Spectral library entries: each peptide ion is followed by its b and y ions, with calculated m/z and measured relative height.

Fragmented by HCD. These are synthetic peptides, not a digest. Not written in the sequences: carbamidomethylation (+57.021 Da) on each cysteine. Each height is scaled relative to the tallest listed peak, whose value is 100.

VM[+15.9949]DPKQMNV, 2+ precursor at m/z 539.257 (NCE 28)
118.086 30 y1
232.129 27 y2
247.111 39 b2
362.138 33 b3
480.717 21 b8^2
587.286 13 b5
715.344 26 b6
716.376 100 y6
831.403 55 y7
846.385 35 b7
960.428 81 b8
978.438 21 y8

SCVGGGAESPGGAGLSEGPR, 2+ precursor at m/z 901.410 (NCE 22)
248.070 16 b2
272.172 3 y2
329.193 13 y3
347.138 13 b3
404.160 7 b4
458.236 4 y4
461.181 5 b5
499.257 1 y11^2
518.203 6 b6
542.773 1 y12^2
545.268 14 y5
589.240 13 b7
658.352 3 y6
671.323 1 y15^2
699.834 5 y16^2
715.373 17 y7
718.282 28 b8
728.345 24 y17^2
777.879 35 y18^2
786.410 5 y8
805.315 40 b9
843.432 5 y9
857.894 2 y19^2
959.389 3 b11
997.506 100 y11
1016.410 3 b12
1084.538 47 y12
1087.447 7 b13
1144.469 2 b14
1213.581 23 y13
1257.553 6 b15
1284.618 9 y14
1341.639 9 y15
1344.585 2 b16
1398.661 10 y16
1455.682 22 y17
1473.627 4 b17
1530.649 1 b18
1554.751 4 y18

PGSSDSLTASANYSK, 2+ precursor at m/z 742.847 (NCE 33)
147.113 26 y1
155.081 72 b2
234.145 59 y2
242.114 49 b3
329.146 18 b4
397.208 36 y3
444.173 92 b5
511.251 40 y4
531.205 11 b6
582.288 32 y5
622.294 2 y12^2
644.289 19 b7
669.320 58 y6
740.357 60 y7
745.336 12 b8
816.373 10 b9
841.405 100 y8
903.405 8 b10
954.489 30 y9
974.443 6 b11
1041.521 55 y10
1088.485 13 b12
1156.548 22 y11
1243.580 20 y12
1251.549 4 b13
1330.612 22 y13
1387.634 39 y14

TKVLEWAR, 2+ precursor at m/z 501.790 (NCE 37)
175.119 19 y1
230.150 26 b2
246.156 4 y2
329.218 15 b3
432.235 23 y3
442.302 1 b4
451.266 3 y7^2
561.278 20 y4
674.362 69 y5
773.430 100 y6
901.525 2 y7

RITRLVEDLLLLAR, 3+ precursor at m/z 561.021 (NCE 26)
175.119 36 y1
359.240 5 y3
434.772 10 b7^2
472.324 9 y4
492.285 100 b8^2
548.827 7 b9^2
585.408 10 y5
605.369 10 b10^2
661.911 20 b11^2
698.492 39 y6
718.453 17 b12^2
753.972 24 b13^2
762.977 19 y13^2
813.519 12 y7

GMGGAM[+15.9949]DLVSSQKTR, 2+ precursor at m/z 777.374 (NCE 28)
175.119 12 y1
189.069 8 b2
276.167 13 y2
404.262 8 y3
532.320 7 y4
590.803 22 y10^2
619.352 20 y5
626.322 17 y11^2
636.212 10 b7
654.832 21 y12^2
683.343 95 y13^2
706.384 100 y6
748.863 8 y14^2
749.296 10 b8
805.453 64 y7
848.364 9 b9
918.537 42 y8
1033.564 37 y9
1180.599 19 y10

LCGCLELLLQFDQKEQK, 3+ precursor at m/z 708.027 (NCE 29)
147.113 5 y1
274.122 35 b2
275.171 7 y2
330.687 2 y5^2
331.143 8 b3
404.214 6 y3
461.735 3 y7^2
491.174 6 b4
525.764 4 y8^2
532.309 5 y4
582.306 7 y9^2
604.258 2 b5
638.848 4 y10^2
660.367 10 y5
695.390 9 y11^2
733.301 11 b6
759.912 13 y12^2
775.394 11 y6
816.454 14 y13^2
846.385 15 b7
896.469 13 y14^2
922.463 26 y7
924.455 2 b15^2
924.980 100 y15^2
959.469 11 b8
1004.995 36 y16^2
1050.521 20 y8
1072.553 1 b9
1163.605 21 y9
1276.690 10 y10
1389.774 4 y11
1518.816 2 y12

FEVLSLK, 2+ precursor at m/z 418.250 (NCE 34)
147.113 58 y1
260.197 35 y2
277.118 61 b2
347.229 71 y3
376.187 7 b3
460.313 53 y4
559.381 100 y5
688.424 59 y6